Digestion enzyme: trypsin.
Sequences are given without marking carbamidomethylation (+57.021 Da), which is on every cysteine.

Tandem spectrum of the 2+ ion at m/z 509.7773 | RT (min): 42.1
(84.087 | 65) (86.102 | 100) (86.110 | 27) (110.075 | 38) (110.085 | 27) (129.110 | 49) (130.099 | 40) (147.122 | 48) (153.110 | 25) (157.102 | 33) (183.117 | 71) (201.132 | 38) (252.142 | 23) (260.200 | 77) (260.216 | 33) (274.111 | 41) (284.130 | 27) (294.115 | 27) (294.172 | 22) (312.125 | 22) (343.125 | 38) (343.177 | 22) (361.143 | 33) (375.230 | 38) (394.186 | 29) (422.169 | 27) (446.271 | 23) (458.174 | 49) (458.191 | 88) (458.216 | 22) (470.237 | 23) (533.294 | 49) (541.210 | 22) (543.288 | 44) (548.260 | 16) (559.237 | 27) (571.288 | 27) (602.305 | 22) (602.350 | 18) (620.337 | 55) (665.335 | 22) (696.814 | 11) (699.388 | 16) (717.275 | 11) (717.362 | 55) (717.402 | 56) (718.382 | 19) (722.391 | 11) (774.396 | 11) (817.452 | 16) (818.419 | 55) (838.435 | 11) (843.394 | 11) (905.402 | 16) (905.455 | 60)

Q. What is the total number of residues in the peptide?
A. 10 residues in total.

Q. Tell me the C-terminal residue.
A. K, lysine.

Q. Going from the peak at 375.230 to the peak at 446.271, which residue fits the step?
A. The residue matching the gap of 71.041 is alanine (A), residue mass 71.037.

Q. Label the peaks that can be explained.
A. 260.200 y2 +LK | 375.230 y3 +D | 446.271 y4 +A | 533.294 y5 +S | 620.337 y6 +S | 818.419 y8 +TP | 905.455 y9 +S | 602.305 y6-H2O | 183.117 b2-H2O

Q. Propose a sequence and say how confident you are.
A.
1. ISTPSSADLK: 99%

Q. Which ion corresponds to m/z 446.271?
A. The ion y4 accounts for m/z 446.271: the last 4 residues (ADLK), charge 1+.

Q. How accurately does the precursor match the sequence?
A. From the calculated m/z, 509.7744, an error of +5.7 ppm follows.

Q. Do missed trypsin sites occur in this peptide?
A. Missed cleavages: none.

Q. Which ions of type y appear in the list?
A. y2, y3, y4, y5, y6, y8 and y9.